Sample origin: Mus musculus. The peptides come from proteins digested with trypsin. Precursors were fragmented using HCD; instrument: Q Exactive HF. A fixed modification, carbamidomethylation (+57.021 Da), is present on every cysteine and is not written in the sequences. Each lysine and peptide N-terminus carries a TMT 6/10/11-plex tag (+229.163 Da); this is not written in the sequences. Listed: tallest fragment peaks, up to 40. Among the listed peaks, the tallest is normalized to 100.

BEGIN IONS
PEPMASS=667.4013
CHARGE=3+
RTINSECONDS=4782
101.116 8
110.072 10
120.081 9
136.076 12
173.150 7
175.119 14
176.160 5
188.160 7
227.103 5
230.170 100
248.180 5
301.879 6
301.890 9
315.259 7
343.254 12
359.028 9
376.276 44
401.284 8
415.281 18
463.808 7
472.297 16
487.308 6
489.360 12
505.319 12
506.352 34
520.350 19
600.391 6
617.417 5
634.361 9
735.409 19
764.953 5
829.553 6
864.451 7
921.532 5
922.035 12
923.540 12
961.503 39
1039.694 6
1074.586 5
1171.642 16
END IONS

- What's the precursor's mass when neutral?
  It comes to 1999.182 Da, via (m/z − 1.00728) × 3.

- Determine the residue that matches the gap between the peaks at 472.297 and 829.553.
  The difference is 357.256, which corresponds to lysine (K) with a TMT 6/10/11-plex tag, residue mass 357.258.

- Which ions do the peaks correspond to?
  * 376.28 = y1 +K
* 505.32 = y2 +E
* 634.36 = y3 +E
* 735.41 = y4 +T
* 864.45 = y5 +E
* 961.50 = y6 +P
* 1074.59 = y7 +L
* 1171.64 = y8 +P
* 764.95 = y9++ +K
* 343.25 = b1 +L
* 472.30 = b2 +E
* 829.55 = b3 +K
* 415.28 = b3++
* 463.81 = b4++ +P
* 1039.69 = b5 +L
* 520.35 = b5++
* 487.31 = y2-H2O
* 315.26 = a1
* 227.10 = PE internal
* 230.17 = cleaved tag

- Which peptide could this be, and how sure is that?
  LEKPLPETEEK, probability 99%

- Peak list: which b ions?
  b1, b2, b3, b4 and b5.

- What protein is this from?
  Remodeling and spacing factor 1 (Rsf1, E9PWW9), residues 300 to 310.

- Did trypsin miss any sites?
  Count: 0.

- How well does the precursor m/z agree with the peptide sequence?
  m/z calculated: 667.4009. Resulting error: +0.5 ppm.